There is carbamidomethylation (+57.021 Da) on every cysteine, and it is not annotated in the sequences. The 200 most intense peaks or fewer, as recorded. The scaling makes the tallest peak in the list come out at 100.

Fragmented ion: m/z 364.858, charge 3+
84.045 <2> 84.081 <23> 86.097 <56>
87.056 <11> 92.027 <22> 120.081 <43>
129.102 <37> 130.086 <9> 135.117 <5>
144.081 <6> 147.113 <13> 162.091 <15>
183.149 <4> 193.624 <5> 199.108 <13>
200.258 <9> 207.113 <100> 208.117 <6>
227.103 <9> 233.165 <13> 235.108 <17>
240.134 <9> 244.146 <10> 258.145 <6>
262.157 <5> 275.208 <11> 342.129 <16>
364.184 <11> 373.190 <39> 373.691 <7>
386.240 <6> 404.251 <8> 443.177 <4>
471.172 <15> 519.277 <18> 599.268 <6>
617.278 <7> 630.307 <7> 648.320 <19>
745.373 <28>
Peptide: SFLPEDEKK
Confidence in the match: 99%
Modified residues: none
Formula: C49H77N11O17
Matched intensity: 81%
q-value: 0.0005
Source protein: Adenosine deaminase (Ada, Q920P6)
Organism: Rattus norvegicus
Specificity: one end was not made by the enzyme
Order taken from the database: S1-F2
Annotated peaks: 147.113 is y1+, 275.208 is y2+, 404.251 is y3+, 519.277 is y4+, 648.320 is y5+, 745.373 is y6+, 373.190 is y6++, 235.108 is b2+, 129.102 is y1-H2O+, 130.086 is y1-NH3+, 386.240 is y3-H2O+, 193.624 is y3-H2O++, 630.307 is y5-H2O+, 207.113 is a2+, 199.108 is internal PE-CO, 227.103 is internal PE, 240.134 is internal EK-H2O, 258.145 is internal EK, 342.129 is internal PED, 471.172 is internal PEDE, 599.268 is internal PEDEK, 84.045 is immonium E-H2O, 84.081 is immonium K-NH3, 86.097 is immonium L/I, 120.081 is immonium F, 208.117 is a2+ M+1, 373.691 is y6++ M+1

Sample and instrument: The specimen is from Rattus norvegicus. Conditions of this sample: method: nanoLC-MS/MS, data-dependent acquisition, label-free. Enzymatic digestion was performed using trypsin.